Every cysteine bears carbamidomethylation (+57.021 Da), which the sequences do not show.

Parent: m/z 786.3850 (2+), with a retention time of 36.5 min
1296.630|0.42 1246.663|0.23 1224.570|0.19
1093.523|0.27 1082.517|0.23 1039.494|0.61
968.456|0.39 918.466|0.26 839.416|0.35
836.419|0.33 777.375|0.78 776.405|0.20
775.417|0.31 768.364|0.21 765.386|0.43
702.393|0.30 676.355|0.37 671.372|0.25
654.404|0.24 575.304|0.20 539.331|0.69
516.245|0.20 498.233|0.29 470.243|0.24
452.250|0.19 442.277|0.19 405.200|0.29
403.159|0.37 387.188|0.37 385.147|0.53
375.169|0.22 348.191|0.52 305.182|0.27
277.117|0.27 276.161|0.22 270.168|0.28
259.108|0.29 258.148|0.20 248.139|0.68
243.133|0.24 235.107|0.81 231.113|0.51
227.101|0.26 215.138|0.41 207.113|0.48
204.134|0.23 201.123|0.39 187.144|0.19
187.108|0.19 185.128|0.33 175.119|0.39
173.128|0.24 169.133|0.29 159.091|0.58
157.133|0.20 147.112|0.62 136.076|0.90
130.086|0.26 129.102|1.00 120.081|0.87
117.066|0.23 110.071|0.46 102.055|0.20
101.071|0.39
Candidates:
1) QFGSLAEYTAVEEK: near certain, 99%
PTMs: none | Chemical formula: C70H106N16O25 | Error: +2.5 ppm | Share of listed intensity explained: 41% | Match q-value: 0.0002
Assignments:
1296.630|0.42 [b12] 1246.663|0.23 [unassigned] 1224.570|0.19 [unassigned]
1093.523|0.27 [unassigned] 1082.517|0.23 [unassigned] 1039.494|0.61 [y9]
968.456|0.39 [y8] 918.466|0.26 [unassigned] 839.416|0.35 [y7]
836.419|0.33 [unassigned] 777.375|0.78 [parent-H2O++] 776.405|0.20 [unassigned]
775.417|0.31 [unassigned] 768.364|0.21 [unassigned] 765.386|0.43 [unassigned]
702.393|0.30 [unassigned] 676.355|0.37 [y6] 671.372|0.25 [unassigned]
654.404|0.24 [unassigned] 575.304|0.20 [y5] 539.331|0.69 [unassigned]
516.245|0.20 [b5-NH3] 498.233|0.29 [unassigned] 470.243|0.24 [unassigned]
452.250|0.19 [unassigned] 442.277|0.19 [unassigned] 405.200|0.29 [y3]
403.159|0.37 [b4-NH3] 387.188|0.37 [y3-H2O] 385.147|0.53 [unassigned]
375.169|0.22 [unassigned] 348.191|0.52 [unassigned] 305.182|0.27 [unassigned]
277.117|0.27 [unassigned] 276.161|0.22 [unassigned] 270.168|0.28 [unassigned]
259.108|0.29 [b2-NH3] 258.148|0.20 [y2-H2O] 248.139|0.68 [a2]
243.133|0.24 [unassigned] 235.107|0.81 [unassigned] 231.113|0.51 [unassigned]
227.101|0.26 [unassigned] 215.138|0.41 [unassigned] 207.113|0.48 [unassigned]
204.134|0.23 [unassigned] 201.123|0.39 [unassigned] 187.144|0.19 [unassigned]
187.108|0.19 [unassigned] 185.128|0.33 [unassigned] 175.119|0.39 [unassigned]
173.128|0.24 [unassigned] 169.133|0.29 [unassigned] 159.091|0.58 [unassigned]
157.133|0.20 [unassigned] 147.112|0.62 [y1] 136.076|0.90 [imm. Y]
130.086|0.26 [y1-NH3] 129.102|1.00 [y1-H2O] 120.081|0.87 [imm. F]
117.066|0.23 [unassigned] 110.071|0.46 [unassigned] 102.055|0.20 [imm. E]
101.071|0.39 [a1]

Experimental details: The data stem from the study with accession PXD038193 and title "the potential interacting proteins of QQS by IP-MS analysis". The sample was taken from Arabidopsis thaliana. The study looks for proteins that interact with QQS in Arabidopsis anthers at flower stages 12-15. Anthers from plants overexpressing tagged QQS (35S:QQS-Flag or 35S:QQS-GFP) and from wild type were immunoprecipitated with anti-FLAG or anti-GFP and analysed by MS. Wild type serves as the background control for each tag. Conditions of this sample: material: anthers; time: flower stage 12-15; genotype: wild type; extract: anti-FLAG immunoprecipitation. The enzyme used for digestion was trypsin. Mass spectrometer LTQ, fragmentation HCD.